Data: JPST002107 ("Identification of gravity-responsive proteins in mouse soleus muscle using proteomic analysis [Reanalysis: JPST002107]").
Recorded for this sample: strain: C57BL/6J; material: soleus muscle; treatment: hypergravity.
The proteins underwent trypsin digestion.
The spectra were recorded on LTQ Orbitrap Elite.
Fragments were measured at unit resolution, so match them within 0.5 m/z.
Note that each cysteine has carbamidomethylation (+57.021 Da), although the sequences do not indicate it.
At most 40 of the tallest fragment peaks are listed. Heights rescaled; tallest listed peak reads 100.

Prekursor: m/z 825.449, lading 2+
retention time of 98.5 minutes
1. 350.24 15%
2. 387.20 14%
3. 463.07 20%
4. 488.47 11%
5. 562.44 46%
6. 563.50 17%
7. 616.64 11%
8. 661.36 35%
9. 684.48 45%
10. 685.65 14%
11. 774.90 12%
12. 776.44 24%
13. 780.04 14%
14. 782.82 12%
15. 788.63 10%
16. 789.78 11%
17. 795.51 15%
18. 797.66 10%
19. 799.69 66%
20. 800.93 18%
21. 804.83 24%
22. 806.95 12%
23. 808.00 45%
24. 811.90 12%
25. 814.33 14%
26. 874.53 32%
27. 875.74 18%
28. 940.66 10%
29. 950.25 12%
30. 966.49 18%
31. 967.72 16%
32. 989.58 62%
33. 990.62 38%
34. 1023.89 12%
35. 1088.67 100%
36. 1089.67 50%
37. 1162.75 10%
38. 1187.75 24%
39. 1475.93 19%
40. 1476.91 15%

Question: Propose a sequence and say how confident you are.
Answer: AYDLVVDW[Trp->Kynurenin]PVTLVR
Confidence in the match: highly likely

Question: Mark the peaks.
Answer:
1088.67 y(9)
989.58 y(8)
1089.67 y(9) iso1
562.44 b(5)
684.48 y(6)
990.62 y(8) iso1
661.36 b(6)
874.53 y(7)
1187.75 y(10)
776.44 b(7)
1475.93 b(13)
966.49 b(8)
563.50 b(5) iso1
350.24 b(3)
1476.91 b(13) iso1
387.20 y(3)
685.65 y(6) iso1
488.47 y(4)
1162.75 b(10)

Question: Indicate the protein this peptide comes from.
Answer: NADH dehydrogenase [ubiquinone] 1 beta subcomplex subunit 10 (Ndufb10, Q9DCS9), residues 36 to 49.

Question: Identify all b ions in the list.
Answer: b3, b5, b6, b7, b8, b10 and b13.